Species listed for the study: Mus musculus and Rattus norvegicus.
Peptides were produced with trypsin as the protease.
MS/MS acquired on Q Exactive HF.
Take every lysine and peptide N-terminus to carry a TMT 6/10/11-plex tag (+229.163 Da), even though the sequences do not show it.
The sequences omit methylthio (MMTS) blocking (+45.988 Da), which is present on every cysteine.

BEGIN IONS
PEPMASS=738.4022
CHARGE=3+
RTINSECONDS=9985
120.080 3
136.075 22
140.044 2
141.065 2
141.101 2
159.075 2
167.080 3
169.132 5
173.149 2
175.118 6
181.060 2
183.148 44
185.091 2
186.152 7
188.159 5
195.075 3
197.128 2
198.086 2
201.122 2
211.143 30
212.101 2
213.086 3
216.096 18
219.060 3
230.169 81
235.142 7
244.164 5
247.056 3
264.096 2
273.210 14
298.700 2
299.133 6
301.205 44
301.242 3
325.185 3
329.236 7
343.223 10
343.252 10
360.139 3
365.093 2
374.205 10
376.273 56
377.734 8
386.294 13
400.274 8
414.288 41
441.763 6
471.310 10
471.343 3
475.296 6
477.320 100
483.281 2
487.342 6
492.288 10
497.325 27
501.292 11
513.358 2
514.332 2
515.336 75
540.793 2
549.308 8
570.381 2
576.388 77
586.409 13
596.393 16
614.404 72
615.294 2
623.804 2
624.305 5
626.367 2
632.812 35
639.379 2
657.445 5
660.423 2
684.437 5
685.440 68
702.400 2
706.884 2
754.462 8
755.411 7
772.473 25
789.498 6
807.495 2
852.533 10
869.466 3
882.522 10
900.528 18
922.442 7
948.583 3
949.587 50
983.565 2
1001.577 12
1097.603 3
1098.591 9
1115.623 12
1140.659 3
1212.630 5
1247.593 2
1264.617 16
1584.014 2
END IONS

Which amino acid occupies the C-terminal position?
Lysine [K].

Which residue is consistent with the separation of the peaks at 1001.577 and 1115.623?
The distance between the peaks is 114.046, which fits the residue mass of asparagine (N), 114.043.

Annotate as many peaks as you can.
- y2, 477.32
- whole tag, 230.17
- y3, 576.39
- b3, 515.34
- b4, 614.40
- b5, 685.44
- y1, 376.27
- y6, 949.59
- b1, 301.21
- internal PL-28, 183.15
- b2, 414.29
- internal PL, 211.14
- b3-18, 497.33
- b6, 772.47
- immonium Y, 136.08
- internal SQ, 216.10
- b7, 900.53
- b10, 1264.62
- b4-18, 596.39
- a1, 273.21
- a2, 386.29
- a4, 586.41
- b9, 1115.62
- b8, 1001.58
- b7-18, 882.52
- y5, 852.53
- internal PLY, 374.21
- y7, 1098.59
- b6-18, 754.46
- a3, 487.34
- y6^2, 475.30
- y8, 1212.63
- a5, 657.45
- internal CPL, 360.14
- b9-18, 1097.60
- internal CP, 247.06
- internal CP-28, 219.06
- b8-18, 983.57
- internal SQ-18, 198.09
- internal TV, 201.12
- b10-17, 1247.59
- y7-18^2, 540.79
- internal TNC, 365.09
- internal AS-18, 141.07
- internal AS, 159.08

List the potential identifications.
{"AITVASQTNCPLYVTK": "99%"}